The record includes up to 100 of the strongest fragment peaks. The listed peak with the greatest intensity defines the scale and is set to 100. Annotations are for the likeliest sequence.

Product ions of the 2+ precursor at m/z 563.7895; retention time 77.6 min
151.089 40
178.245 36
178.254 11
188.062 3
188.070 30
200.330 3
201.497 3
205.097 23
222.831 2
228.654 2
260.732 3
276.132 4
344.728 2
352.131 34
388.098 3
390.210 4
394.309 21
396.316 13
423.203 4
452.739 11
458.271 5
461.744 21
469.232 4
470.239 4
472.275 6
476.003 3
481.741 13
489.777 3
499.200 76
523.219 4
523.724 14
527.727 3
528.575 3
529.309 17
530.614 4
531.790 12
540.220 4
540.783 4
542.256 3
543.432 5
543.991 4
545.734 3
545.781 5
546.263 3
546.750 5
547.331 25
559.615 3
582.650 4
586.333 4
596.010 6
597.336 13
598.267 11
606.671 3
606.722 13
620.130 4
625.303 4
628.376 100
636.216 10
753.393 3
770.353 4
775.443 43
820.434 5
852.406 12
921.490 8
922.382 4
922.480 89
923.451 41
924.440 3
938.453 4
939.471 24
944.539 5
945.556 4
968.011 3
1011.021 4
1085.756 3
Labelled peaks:
b6: 628.38
b8: 922.48
y3: 499.20
b7: 775.44
y2: 352.13
y1: 205.10
b8(2+): 461.74
b5: 529.31
p-64(2+): 531.79
y4: 598.27
b8-18(2+): 452.74
b4: 458.27
y6: 770.35
Candidate: RSLTAVFM[Oxidation]W (high)
Modified residues: oxidation on M8
Molecular formula: C52H79N13O13S
Monoisotopic mass: 1125.5641 Da
Precursor error: +0.3 ppm
Bond coverage: 6 of 8
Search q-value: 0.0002
Protein match: Equilibrative nucleoside transporter 1 (SLC29A1, Q99808)
Taxon: Homo sapiens
Order not shown by the fragments: R1-L3
Likely also present: GMWKTTFAW/2 at m/z 564.27, with y2 276.13, y3 423.20, y6 753.39, b7 852.41, y7 939.47

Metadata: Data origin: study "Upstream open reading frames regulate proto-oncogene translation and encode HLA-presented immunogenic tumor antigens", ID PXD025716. organism=Homo sapiens. Sample conditions: material: CD34-enriched hematopoietic progenitor cells from mobilized blood; clinical group: benign (no hematological malignancy); extract: HLA class I peptides (W6/32 immunoaffinity); method: nano-LC-MS/MS, Orbitrap Fusion Lumos, CID, positive. Peptides analyzed as is, no protease digest. Fragmentation by CID.